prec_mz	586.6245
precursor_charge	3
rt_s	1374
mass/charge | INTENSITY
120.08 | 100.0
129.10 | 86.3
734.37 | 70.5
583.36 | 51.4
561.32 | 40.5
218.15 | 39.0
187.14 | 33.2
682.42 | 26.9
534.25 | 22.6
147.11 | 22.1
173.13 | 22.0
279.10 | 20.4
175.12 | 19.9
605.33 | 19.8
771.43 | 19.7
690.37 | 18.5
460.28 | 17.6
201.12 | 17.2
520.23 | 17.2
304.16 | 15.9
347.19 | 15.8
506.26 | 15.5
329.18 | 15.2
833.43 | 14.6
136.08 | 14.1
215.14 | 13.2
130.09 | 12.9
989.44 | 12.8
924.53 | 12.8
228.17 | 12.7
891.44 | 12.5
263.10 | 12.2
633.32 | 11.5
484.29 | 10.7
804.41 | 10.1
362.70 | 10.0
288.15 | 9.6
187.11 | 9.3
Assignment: VKYDVFDSNETLEAK
Estimated confidence: confident
Mods: none; Molecular formula: C78H120N18O28; Theoretical neutral mass: 1756.8519 Da; Precursor error: -0.2 ppm; Cleavages seen: 11 of 14; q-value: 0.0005; Stretches of unproven order: V1-K2, Y3-D4, F6-D7
Interpreted peaks: imm(F) = 120.08; y(1)-H2O = 129.10; y(1)-NH3 = 130.09; imm(Y) = 136.08; y(1) = 147.11; int. TL-CO = 187.14; y(2)-NH3 = 201.12; int. TL = 215.14; y(2) = 218.15; b(2) = 228.17; int. FD = 263.10; int. YD = 279.10; y(3)-H2O = 329.18; y(3) = 347.19; y(4) = 460.28; b(4) = 506.26; y(5) = 561.32; b(5) = 605.33; y(6) = 690.37; y(7) = 804.41; y(8) = 891.44; y(9)-NH3 = 989.44
Probable co-eluting peptide: RLDVVVNQVTISEER (3+, m/z 586.32): y(1) = 175.12; y(2) = 304.16; b(4) = 484.29; y(4) = 520.23; b(5) = 583.36; y(5) = 633.32; b(6) = 682.42; y(6) = 734.37; y(7) = 833.43; b(8) = 924.53

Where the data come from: The sample: material: biological traces on historical clothing; extract: SDS-PAGE single band, trypsin digest. Protease for the digest: trypsin. The measurements were made on Orbitrap Astral.